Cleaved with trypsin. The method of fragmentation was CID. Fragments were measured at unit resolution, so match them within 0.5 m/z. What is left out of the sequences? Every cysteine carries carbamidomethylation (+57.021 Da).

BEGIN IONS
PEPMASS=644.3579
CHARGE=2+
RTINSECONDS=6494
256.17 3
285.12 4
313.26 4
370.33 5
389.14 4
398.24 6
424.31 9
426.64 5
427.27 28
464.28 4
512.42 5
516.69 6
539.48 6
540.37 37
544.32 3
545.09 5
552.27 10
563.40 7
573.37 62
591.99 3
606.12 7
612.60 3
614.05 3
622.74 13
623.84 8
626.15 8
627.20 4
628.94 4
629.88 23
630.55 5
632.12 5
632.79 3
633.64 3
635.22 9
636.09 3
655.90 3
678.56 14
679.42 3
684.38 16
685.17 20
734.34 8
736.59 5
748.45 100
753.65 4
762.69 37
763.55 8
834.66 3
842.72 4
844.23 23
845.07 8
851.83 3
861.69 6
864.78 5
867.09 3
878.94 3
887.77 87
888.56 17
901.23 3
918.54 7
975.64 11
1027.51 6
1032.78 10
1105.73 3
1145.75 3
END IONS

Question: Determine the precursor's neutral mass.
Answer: Subtract 1.00728 from the m/z and multiply the result by 2: 1286.701 Da.

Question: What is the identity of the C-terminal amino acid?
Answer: Lysine (K).

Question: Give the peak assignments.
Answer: 748.45 -> y8 | 573.37 -> y13^2+ | 540.37 -> b6 | 427.27 -> b5 | 975.64 -> y11 | 552.27 -> y6 | 1032.78 -> y12 | 424.31 -> y4 | 635.22 -> precursor-H2O^2+ | 918.54 -> y10 | 1027.51 -> b11 | 512.42 -> a6 | 370.33 -> b4 | 736.59 -> b8 | 313.26 -> b3 | 1145.75 -> y13 | 256.17 -> b2

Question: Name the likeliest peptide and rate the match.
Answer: (+43.01)-VIGGGLPVGAYGGK
Confidence: 0.90

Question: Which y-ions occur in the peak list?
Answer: y4, y6, y8, y10, y11, y12 and y13.

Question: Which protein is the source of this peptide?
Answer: Glutamate-1-semialdehyde 2,1-aminomutase (hemL, P30949), residues 269 to 282.

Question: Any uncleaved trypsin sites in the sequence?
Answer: Zero.